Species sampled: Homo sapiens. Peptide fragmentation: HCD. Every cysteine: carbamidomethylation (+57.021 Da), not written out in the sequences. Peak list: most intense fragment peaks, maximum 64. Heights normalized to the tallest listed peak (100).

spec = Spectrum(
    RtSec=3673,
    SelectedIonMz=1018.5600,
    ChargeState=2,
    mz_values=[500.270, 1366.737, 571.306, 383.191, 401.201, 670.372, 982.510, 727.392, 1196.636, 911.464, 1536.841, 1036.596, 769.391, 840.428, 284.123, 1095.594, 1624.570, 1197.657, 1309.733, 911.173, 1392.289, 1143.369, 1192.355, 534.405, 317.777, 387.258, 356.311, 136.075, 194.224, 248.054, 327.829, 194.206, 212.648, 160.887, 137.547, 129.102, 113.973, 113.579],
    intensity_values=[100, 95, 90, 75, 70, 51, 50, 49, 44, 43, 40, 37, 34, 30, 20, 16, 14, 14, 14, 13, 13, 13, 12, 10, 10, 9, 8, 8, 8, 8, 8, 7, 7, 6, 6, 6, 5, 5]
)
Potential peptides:
1) [Acetyl]-ASTVVAVGLTIAAAGFAGRYV - secure, 99%
Modifications: acetylation on the N-terminus
Theoretical neutral mass: 2035.1102 Da
Error: -2.3 ppm
Matched intensity: 83%
Organism: Homo sapiens
Neutral mass: 2035.105 Da
Order taken from the database: A1-V4, G15-V21
Identified fragments: 136.075 [immonium Y]; 284.123 [b3-H2O]; 383.191 [b4-H2O]; 401.201 [b4]; 500.270 [b5]; 571.306 [b6]; 670.372 [b7]; 727.392 [b8]; 769.391 [y7]; 840.428 [y8]; 911.464 [y9]; 982.510 [y10]; 1036.596 [b11-H2O]; 1095.594 [y11]; 1196.636 [y12]; 1309.733 [y13]; 1366.737 [y14]; 1536.841 [y16]